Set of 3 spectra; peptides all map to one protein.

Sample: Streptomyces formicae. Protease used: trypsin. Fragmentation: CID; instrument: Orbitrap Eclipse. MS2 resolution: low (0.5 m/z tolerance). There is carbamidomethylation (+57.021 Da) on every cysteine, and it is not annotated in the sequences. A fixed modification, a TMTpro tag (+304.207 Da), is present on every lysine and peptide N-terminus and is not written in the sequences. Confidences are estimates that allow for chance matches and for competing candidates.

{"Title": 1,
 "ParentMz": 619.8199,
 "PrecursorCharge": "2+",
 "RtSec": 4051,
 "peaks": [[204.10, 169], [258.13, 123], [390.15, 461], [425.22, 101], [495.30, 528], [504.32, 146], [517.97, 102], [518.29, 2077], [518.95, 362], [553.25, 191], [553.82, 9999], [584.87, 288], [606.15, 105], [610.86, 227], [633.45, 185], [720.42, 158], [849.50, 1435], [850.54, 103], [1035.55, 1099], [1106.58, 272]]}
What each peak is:
| m/z | ion |
|---|---|
| 204.10 | y2 +AN |
| 390.15 | y3 +W |
| 633.45 | b3 +TNL |
| 720.42 | b4 +S |
| 849.50 | b5 +E |
| 1035.55 | b6 +W |
| 1106.58 | b7 +A |
| 610.86 | p-H2O²⁺ |
| 850.54 | b5 M+1 |
Interpretation: TNLSEWAN 99%

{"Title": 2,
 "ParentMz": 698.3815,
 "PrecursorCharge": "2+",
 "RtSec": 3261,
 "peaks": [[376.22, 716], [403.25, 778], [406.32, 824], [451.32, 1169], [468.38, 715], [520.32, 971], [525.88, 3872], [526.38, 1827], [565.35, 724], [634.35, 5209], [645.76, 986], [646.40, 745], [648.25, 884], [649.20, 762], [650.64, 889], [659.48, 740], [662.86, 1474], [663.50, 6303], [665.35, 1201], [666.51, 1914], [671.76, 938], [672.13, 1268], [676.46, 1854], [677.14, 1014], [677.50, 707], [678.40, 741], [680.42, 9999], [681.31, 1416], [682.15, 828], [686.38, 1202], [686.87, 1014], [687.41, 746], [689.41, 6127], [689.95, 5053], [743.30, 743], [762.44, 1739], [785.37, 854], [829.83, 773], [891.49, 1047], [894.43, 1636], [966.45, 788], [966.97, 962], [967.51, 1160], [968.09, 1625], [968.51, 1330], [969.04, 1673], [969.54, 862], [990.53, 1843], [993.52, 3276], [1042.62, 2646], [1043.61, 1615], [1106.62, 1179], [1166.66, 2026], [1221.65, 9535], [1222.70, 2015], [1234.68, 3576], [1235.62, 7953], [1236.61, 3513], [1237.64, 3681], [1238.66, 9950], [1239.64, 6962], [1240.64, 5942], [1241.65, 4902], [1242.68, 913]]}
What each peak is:
| m/z | ion |
|---|---|
| 403.25 | y3 +LDR |
| 665.35 | y5 +YV |
| 762.44 | y6 +P |
| 990.53 | y8 +NN |
| 406.32 | b1 +T |
| 520.32 | b2 +N |
| 634.35 | b3 +N |
| 894.43 | b5 +PY |
| 993.52 | b6 +V |
| 1106.62 | b7 +L |
| 1221.65 | b8 +D |
| 689.41 | p-H2O²⁺ |
| 1222.70 | b8 M+1 |
Interpretation: TNNPYVLDR 99%

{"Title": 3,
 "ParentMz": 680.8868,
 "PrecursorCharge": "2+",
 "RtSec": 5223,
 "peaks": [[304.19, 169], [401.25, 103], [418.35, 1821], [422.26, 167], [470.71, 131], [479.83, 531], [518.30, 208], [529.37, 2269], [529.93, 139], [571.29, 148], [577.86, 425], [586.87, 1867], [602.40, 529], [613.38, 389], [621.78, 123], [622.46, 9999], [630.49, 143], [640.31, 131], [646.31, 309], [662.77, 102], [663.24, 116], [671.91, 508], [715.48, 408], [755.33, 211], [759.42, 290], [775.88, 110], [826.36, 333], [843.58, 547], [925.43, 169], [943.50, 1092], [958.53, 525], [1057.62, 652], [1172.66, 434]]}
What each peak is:
| m/z | ion |
|---|---|
| 304.19 | y3 +DAV |
| 518.30 | y5 +DV |
| 646.31 | y7 +GA |
| 759.42 | y8 +L |
| 943.50 | y10 +PS |
| 418.35 | b1 +L |
| 602.40 | b3 +PS |
| 715.48 | b4 +L |
| 843.58 | b6 +GA |
| 958.53 | b7 +D |
| 1057.62 | b8 +V |
| 1172.66 | b9 +D |
| 571.29 | y6-H2O |
| 671.91 | p-H2O²⁺ |
Interpretation: LPSLGADVDAV 99%

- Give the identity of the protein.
  N-carbamoylputrescine amidase (KY5_6137c, A0A291QI86).

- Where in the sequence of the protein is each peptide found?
  TNLSEWAN (107-114), TNNPYVLDR (131-139), LPSLGADVDAV (246-256).

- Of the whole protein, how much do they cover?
  Coverage: 28 of 464 residues, 6%.